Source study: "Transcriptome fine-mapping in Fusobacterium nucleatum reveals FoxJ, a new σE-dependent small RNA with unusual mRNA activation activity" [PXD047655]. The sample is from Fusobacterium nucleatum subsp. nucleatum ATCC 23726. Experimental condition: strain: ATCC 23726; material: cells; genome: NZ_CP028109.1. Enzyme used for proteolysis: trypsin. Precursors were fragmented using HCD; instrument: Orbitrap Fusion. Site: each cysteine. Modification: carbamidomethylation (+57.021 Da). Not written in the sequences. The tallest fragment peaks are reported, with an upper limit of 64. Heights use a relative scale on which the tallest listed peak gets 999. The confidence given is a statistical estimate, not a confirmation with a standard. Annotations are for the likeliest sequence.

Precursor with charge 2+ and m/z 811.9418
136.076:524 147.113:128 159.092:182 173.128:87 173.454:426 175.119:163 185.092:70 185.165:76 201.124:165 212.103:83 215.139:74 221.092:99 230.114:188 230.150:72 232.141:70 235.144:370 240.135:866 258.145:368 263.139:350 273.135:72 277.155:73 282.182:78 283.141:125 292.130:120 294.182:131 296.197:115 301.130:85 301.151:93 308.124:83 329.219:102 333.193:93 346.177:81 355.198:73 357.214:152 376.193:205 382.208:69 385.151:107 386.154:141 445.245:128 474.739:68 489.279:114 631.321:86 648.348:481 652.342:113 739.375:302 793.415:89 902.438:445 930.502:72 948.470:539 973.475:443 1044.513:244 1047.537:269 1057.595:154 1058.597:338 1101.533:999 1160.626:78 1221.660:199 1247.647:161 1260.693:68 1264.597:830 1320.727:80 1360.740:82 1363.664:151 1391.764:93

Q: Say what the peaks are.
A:
y1+ +R 175.119
y5+ 648.348
y7+ +HY 948.470
y7++ 474.739
y8+ +V 1047.537
y9+ +L 1160.626
y10+ +S 1247.647
y11+ +L 1360.740
b2+ +VY 263.139
y5-NH3+ 631.321
b4-H2O+ 445.245
a2+ 235.144
imm Y 136.076

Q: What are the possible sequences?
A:
* VYLSLVHYPVYNR (0.99)
Probably mixed in: GSIVYGAAYSYLGSGR/2 at m/z 810.91, with y2+ 232.141, b3+ 258.145, b4+ 357.214, y4+ 376.193, y5+ 489.279, y6+ 652.342, y7+ 739.375, y8+ 902.438, y9+ 973.475, y10+ 1044.513, y11+ 1101.533, y12+ 1264.597, y13+ 1363.664